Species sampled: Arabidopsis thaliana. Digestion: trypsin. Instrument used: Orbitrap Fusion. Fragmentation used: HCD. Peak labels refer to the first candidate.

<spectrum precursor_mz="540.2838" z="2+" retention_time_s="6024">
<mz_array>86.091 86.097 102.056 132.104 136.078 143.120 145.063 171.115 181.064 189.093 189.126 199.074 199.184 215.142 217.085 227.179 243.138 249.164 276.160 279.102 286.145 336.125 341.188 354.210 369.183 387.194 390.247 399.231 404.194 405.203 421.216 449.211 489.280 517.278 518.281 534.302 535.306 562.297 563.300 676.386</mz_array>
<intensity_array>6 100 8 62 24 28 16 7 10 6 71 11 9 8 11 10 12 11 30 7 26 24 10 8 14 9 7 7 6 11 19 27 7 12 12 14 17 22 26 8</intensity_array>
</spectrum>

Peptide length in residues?
10 amino acid residues.

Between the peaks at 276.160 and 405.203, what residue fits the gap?
Between the peaks lies a gap of 129.043, matching glutamate (E), for which the residue mass is 129.043.

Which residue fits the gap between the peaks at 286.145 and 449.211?
With a residue mass of 163.063, tyrosine (Y) matches the gap of 163.066.

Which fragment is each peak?
132.104: y1; 189.126: y2; 276.160: y3; 405.203: y4; 518.281: y5; 171.115: b2; 286.145: b3; 449.211: b4; 562.297: b5; 387.194: y4-H2O; 143.120: a2; 421.216: a4; 534.302: a5; 145.063: internal SG; 199.074: internal ES-H2O; 199.184: internal LI-CO; 215.142: internal IE-CO; 217.085: internal ES; 227.179: internal LI; 243.138: internal IE; 279.102: internal DY; 336.125: internal GDY; 390.247: internal YLI; 86.097: imm L/I; 102.056: imm E; 136.078: imm Y

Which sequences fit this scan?
* LGDYLIESGL	99%